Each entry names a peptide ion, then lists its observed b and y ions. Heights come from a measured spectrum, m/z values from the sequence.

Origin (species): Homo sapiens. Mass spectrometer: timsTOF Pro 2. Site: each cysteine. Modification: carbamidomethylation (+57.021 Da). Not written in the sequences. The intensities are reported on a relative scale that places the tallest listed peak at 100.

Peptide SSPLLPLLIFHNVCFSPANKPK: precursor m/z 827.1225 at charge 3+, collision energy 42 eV
372.261  60 [y3]
385.208  30 [b4]
498.292  92 [b5]
654.393  100 [y6]
741.425  62 [y7]
773.385  63 [y13^2+]
886.469  43 [y15^2+]
991.538  64 [y17^2+]
1048.080  21 [y18^2+]
1147.593  47 [y10]

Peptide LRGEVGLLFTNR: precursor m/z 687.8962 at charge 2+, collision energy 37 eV
456.257  39 [b4]
555.325  61 [b5]
612.346  37 [b6]
650.362  98 [y5]
725.430  68 [b7]
820.468  72 [y7]
838.515  56 [b8]
919.536  100 [y8]
985.583  63 [b9]
1048.579  12 [y9]
1086.631  73 [b10]
1105.600  48 [y10]
1200.674  55 [b11]

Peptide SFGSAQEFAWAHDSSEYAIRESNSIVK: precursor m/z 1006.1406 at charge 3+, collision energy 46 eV
246.181  53 [y2]
292.129  53 [b3]
379.161  56 [b4]
450.198  33 [b5]
560.340  49 [y5]
578.257  61 [b6]
707.299  47 [b7]
748.391  66 [y13^2+]
791.907  38 [y14^2+]
854.368  37 [b8]
917.950  52 [y16^2+]
925.405  24 [b9]
932.516  100 [y8]
953.469  63 [y17^2+]
1045.600  25 [y9]
1046.508  37 [y18^2+]
1082.027  29 [y19^2+]
1111.484  15 [b10]
1155.561  31 [y20^2+]
1182.521  36 [b11]
1220.082  33 [y21^2+]
1284.112  39 [y22^2+]
1319.580  28 [b12]
1319.630  60 [y23^2+]
1329.578  52 [b24^2+]
1386.120  26 [b25^2+]
1391.657  25 [y25^2+]
1408.743  41 [y12]
1434.607  26 [b13]
1435.654  38 [b26^2+]
1521.639  35 [b14]
1582.807  17 [y14]

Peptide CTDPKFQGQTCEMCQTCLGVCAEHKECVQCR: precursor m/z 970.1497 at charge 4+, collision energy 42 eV
262.086  7 [b2]
377.113  75 [b3]
463.208  45 [y3]
531.737  87 [b9^2+]
602.260  52 [b5]
662.276  73 [b11^2+]
722.307  27 [y5]
726.798  100 [b12^2+]
749.329  27 [b6]
792.318  69 [b13^2+]
816.856  74 [y13^2+]
851.350  63 [y6]
872.333  63 [b14^2+]
873.398  95 [y14^2+]
877.387  42 [b7]
953.413  52 [y15^2+]
979.445  49 [y7]
986.886  57 [b16^2+]
1003.937  57 [y16^2+]
1062.467  40 [b9]
1067.966  54 [y17^2+]
1123.444  51 [b18^2+]
1147.981  78 [y18^2+]
1163.515  34 [b10]
1213.502  27 [y19^2+]
1278.023  73 [y20^2+]
1323.546  24 [b11]
1358.038  59 [y21^2+]
1452.588  68 [b12]

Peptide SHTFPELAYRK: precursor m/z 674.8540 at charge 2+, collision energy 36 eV
225.098  81 [b2]
326.146  44 [b3]
466.277  48 [y3]
473.214  89 [b4]
537.314  22 [y4]
650.398  28 [y5]
779.441  53 [y6]
876.494  100 [y7]
1023.562  46 [y8]
1124.610  69 [y9]
1202.595  24 [b10]

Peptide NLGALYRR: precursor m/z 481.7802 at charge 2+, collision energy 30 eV
285.156  35 [b3]
331.220  47 [y2]
356.193  100 [b4]
494.283  40 [y3]
607.367  48 [y4]
678.405  58 [y5]
735.426  69 [y6]
788.441  80 [b7]
848.510  45 [y7]

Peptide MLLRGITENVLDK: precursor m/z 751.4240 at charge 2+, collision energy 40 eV
588.335  100 [y5]
931.509  80 [y8]
1127.624  78 [b10]
1144.632  63 [y10]
1240.708  11 [b11]
1257.716  61 [y11]
1355.735  91 [b12]